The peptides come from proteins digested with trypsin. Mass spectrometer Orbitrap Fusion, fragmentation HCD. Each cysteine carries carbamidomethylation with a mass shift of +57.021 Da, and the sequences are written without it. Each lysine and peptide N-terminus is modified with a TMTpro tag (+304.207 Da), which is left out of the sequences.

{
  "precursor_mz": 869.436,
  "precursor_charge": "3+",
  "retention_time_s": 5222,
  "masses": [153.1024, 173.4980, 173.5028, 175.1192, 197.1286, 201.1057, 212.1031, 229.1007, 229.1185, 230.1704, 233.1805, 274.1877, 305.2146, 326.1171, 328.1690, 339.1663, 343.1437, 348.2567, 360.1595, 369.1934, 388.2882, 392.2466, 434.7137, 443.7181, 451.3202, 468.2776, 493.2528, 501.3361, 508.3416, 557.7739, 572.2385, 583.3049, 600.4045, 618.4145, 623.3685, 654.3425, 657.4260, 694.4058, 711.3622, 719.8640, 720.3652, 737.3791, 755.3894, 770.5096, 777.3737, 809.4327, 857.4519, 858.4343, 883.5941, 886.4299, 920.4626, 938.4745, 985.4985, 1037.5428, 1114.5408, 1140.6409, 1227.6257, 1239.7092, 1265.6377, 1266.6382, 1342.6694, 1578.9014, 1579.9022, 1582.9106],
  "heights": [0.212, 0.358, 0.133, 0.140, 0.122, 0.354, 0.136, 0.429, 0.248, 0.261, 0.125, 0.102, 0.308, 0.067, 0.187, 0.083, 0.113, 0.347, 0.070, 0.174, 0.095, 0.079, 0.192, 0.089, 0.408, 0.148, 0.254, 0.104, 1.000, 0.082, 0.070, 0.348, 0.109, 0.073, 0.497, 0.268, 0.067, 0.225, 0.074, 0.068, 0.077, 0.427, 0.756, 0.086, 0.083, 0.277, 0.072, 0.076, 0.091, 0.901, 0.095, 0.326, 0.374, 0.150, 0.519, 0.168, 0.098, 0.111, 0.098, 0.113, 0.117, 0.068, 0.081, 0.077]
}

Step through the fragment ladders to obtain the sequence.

Precursor m/z = 869.436, charge = 3+, neutral mass = 2605.286 Da.

y ladder, starting at 19.018 for water plus a proton, read from the C-terminus:
y1 451.3202: +432.3024 = K(+304.21)
y2 508.3416: +57.0214 = G
y3 623.3685: +115.0269 = D
y4 694.4058: +71.0373 = A
y5 809.4327: +115.0269 = D
y6 938.4745: +129.0418 = E
y7 1037.5428: +99.0683 = V
y9 1265.6377: +228.0949 = a mass that would fit D + L/I, or E + V, or M + P, or N + N
Remaining mass between the last y ion and MH+: 1340.66 = a gap, left open

b fragments, read from the N-terminus, starting with one proton (1.007):
b1 468.2776: +467.2703 = Y with the terminal +304.21
b2 583.3049: +115.0273 = D
b3 654.3425: +71.0376 = A
b4 755.3894: +101.0469 = T
b5 886.4299: +131.0405 = M
b6 985.4985: +99.0686 = V
b7 1114.5408: +129.0423 = E
b8 1227.6257: +113.0849 = L/I

Across the two ladders, b 1227.6257 to the complement of y 1265.6377: 114.04 = N

Partial sequence: YDATMVELN[228.0949 Da]VEDADGK. Leu and Ile weigh the same, so both are written L.

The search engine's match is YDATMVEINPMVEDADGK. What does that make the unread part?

Gap 228.0949 -> PM (228.093)
The peptide's calculated mass is 2605.290 Da.

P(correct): 99%
Ion assignments: 201.1057 internal PM-28, 212.1031 internal NP, 229.1007 internal PM, 229.1185 internal VE, 305.2146 cleaved tag, 328.1690 internal PMV, 343.1437 internal NPM, 360.1595 internal MVE, 451.3202 y1, 468.2776 b1, 508.3416 y2, 572.2385 internal PMVED, 583.3049 b2, 623.3685 y3, 654.3425 b3, 694.4058 y4, 737.3791 b4-18, 755.3894 b4, 809.4327 y5, 858.4343 a5, 886.4299 b5, 920.4626 y6-18, 938.4745 y6, 985.4985 b6, 1037.5428 y7, 1114.5408 b7, 1227.6257 b8, 1265.6377 y9, 1266.6382 y9 13C